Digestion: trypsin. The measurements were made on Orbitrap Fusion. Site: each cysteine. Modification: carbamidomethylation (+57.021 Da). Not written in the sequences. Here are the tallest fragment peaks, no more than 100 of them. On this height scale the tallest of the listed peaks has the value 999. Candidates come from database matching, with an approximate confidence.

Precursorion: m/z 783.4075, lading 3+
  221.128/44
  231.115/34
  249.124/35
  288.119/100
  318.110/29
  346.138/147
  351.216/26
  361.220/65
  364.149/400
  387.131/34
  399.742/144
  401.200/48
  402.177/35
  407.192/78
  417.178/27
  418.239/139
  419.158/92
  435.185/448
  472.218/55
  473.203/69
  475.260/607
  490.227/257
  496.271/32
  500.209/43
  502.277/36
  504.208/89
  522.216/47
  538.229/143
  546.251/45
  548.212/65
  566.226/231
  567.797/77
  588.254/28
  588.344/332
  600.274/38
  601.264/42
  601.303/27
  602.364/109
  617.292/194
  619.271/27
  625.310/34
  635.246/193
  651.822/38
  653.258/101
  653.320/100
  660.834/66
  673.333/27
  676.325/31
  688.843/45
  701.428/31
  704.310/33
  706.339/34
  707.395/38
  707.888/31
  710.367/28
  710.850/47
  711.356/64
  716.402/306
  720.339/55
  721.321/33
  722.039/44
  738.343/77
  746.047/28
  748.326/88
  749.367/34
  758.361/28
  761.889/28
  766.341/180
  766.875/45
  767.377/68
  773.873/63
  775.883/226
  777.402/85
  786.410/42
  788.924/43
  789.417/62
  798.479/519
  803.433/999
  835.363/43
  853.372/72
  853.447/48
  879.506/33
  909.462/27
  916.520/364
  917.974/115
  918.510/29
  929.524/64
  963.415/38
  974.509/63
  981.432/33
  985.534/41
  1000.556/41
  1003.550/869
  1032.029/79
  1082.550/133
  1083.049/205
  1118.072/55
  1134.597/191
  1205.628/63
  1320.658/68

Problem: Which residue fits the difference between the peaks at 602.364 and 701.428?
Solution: For a gap of 99.064, the match is valine (V), with residue mass 99.068.

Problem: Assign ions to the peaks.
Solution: y5 at 602.364, y6 at 701.428, y6^2+ at 351.216, y7 at 798.479, y7^2+ at 399.742, y8 at 929.524, y9 at 1000.556, y13^2+ at 707.395, y14^2+ at 788.924, y15^2+ at 853.447, y16^2+ at 917.974, y17^2+ at 974.509, y18^2+ at 1032.029, y19^2+ at 1082.550, y19^3+ at 722.039, y20^2+ at 1118.072, b4 at 401.200, b13^2+ at 710.367, b14^2+ at 775.883, y16-NH3^2+ at 909.462, b5-H2O at 496.271, b6-H2O at 625.310, b11-H2O^2+ at 601.303, b14-H2O^2+ at 766.875, precursor-H2O^3+ at 777.402, b14-H2O^2+ isotope at 767.377, y19^2+ isotope at 1083.049

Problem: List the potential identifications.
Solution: LATDLEEYGKVEAMPVLEGKR
Conf.: very strong, 99%